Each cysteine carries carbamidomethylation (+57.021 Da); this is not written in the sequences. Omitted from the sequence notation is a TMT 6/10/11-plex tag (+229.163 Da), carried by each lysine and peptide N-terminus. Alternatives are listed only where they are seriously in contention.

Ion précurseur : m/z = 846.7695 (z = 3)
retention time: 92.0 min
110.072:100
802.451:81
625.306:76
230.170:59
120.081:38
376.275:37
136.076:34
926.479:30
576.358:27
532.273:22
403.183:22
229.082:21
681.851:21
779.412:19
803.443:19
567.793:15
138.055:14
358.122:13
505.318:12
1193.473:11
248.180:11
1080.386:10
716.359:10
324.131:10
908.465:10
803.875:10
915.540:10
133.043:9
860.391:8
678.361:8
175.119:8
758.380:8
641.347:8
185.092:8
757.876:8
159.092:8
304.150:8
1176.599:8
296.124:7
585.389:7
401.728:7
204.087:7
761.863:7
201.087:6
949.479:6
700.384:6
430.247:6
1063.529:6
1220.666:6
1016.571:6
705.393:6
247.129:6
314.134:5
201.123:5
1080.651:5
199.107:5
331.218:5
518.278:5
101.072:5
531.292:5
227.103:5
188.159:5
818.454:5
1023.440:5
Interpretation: AETFTFHADLCTLPEAEK
How sure: confident
Formula: C108[13C]8H178N24[15N]2O35S
Calculated monoisotopic mass: 2537.2878 Da
Matched intensity: 66%
Species: Canis lupus
Specificity: one end was not made by the enzyme
Peaks accounted for:
110.07  H immonium
120.08  F immonium
133.04  C(cam) immonium
199.11  int(PE-CO)
201.09  int(EA)
227.10  int(PE)
230.17  tag ion
324.13  int(HAD)
376.28  y1
401.73  y5^2
430.25  b2
505.32  y2
531.29  b3
532.27  b7^2
567.79  b8^2
576.36  y3
625.31  b9^2
678.36  b4
681.85  b10^2
705.39  y4
761.86  b11^2
779.41  b5
802.45  y5
908.47  b6-H2O
915.54  y6
926.48  b6
1016.57  y7
1063.53  b7
1176.60  y8

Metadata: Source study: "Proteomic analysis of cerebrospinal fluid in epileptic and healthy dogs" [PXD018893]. Sample organism: Canis lupus familiaris. Sample conditions: material: cerebrospinal fluid. Digested with trypsin. Instrument = Q Exactive Plus.